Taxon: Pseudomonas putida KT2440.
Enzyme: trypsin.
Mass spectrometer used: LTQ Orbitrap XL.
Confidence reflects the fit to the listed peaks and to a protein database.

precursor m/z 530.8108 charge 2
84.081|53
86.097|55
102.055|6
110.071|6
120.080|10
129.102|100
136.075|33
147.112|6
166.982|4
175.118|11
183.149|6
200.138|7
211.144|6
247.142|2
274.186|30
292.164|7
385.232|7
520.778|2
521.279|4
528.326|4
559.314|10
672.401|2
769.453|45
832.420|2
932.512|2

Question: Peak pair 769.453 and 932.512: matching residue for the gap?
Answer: Gap 163.059: tyrosine (Y), residue mass 163.063.

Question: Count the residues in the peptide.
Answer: Residues: 9.

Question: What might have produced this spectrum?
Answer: KYPIIGDVR (almost certain, 99%)

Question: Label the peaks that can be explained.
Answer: 175.118 y1 | 274.186 y2 | 559.314 y5 | 769.453 y7 | 385.232 y7(2+) | 932.512 y8 | 292.164 b2 | 672.401 b6 | 183.149 int(PI-CO) | 211.144 int(PI) | 84.081 immonium K-NH3 | 86.097 immonium L/I | 136.075 immonium Y